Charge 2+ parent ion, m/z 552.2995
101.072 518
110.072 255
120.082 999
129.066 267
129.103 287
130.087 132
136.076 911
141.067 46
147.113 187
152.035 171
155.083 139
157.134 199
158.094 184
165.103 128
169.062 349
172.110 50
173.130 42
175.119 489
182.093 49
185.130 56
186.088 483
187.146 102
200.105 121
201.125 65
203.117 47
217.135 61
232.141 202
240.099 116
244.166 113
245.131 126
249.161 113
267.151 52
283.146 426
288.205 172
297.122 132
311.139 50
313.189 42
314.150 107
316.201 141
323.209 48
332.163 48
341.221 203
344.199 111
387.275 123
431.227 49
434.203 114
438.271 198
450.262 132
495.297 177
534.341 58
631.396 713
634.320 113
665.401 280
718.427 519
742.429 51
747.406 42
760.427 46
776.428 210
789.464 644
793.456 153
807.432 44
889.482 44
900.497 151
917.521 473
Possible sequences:
1. GQQASPFVLR at M+1 (prob. 0.85)
Theoretical neutral mass: 1101.5931 Da
Peak assignments: 175.12 -> y1; 288.21 -> y2; 387.28 -> y3; 534.34 -> y4; 631.40 -> y5; 316.20 -> y5(2+); 718.43 -> y6; 789.46 -> y7; 917.52 -> y8; 186.09 -> b2; 314.15 -> b3; 900.50 -> y8-NH3; 450.26 -> y8-H2O(2+); 169.06 -> b2-NH3; 297.12 -> b3-NH3; 158.09 -> a2; 172.11 -> internal QA-CO; 200.11 -> internal QA; 217.14 -> internal PF-CO; 245.13 -> internal PF; 332.16 -> internal SPF; 344.20 -> internal PFV; 101.07 -> Q immonium; 120.08 -> F immonium

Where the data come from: The material is from Homo sapiens. The sample: material: cell line; strain: IOSE397. Digestion enzyme: trypsin. Precursor fragmentation: HCD.